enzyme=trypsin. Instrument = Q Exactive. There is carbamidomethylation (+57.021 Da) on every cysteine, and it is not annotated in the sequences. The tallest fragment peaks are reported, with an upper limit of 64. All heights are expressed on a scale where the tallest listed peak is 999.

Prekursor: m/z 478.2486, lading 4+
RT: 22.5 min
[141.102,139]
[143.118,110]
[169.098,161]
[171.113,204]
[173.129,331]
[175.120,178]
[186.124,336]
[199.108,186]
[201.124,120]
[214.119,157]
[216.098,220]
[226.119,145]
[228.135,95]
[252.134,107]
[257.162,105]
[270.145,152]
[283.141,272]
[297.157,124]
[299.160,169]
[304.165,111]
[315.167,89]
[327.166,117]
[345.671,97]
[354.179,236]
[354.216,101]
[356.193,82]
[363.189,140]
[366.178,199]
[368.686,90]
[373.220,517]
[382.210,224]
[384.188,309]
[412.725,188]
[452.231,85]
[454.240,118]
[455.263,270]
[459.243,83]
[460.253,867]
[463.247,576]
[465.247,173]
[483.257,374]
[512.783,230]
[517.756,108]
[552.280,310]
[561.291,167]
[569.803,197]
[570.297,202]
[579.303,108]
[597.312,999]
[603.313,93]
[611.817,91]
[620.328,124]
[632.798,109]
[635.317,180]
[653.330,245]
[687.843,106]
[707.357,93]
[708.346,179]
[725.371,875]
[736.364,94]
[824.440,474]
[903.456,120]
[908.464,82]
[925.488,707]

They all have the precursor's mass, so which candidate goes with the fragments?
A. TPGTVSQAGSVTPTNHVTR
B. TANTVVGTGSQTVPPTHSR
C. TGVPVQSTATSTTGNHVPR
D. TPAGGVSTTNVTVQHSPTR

Answer: D, TPAGGVSTTNVTVQHSPTR.

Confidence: high, 98%
Labelled peaks: 141.102 [int(PA-CO)], 169.098 [int(PA)], 171.113 [a(2)], 173.129 [int(VT-CO)], 175.120 [y(1)], 186.124 [int(NV-CO)], 199.108 [b(2)], 201.124 [int(VT)], 214.119 [int(NV)], 216.098 [int(TN)], 226.119 [int(PAG)], 228.135 [int(VQ)], 252.134 [b(3)-H2O], 270.145 [b(3)], 283.141 [int(PAGG)], 297.157 [int(TNV-H2O)], 299.160 [y(5)^2], 315.167 [int(TNV)], 327.166 [b(4)], 356.193 [y(3)-NH3], 363.189 [y(6)^2], 366.178 [b(5)-H2O], 373.220 [y(3)], 382.210 [int(PAGGV)], 384.188 [b(5)], 412.725 [y(7)^2], 454.240 [y(8)-H2O^2], 455.263 [a(6)], 460.253 [y(4)], 463.247 [y(8)^2], 465.247 [b(6)-H2O], 483.257 [b(6)], 512.783 [y(9)^2], 552.280 [b(7)-H2O], 561.291 [y(10)-NH3^2], 569.803 [y(10)^2], 579.303 [y(5)-H2O], 597.312 [y(5)], 611.817 [y(11)-NH3^2], 620.328 [y(11)^2], 653.330 [b(8)-H2O], 707.357 [y(6)-H2O], 708.346 [y(6)-NH3], 725.371 [y(6)], 824.440 [y(7)], 908.464 [y(8)-NH3], 925.488 [y(8)]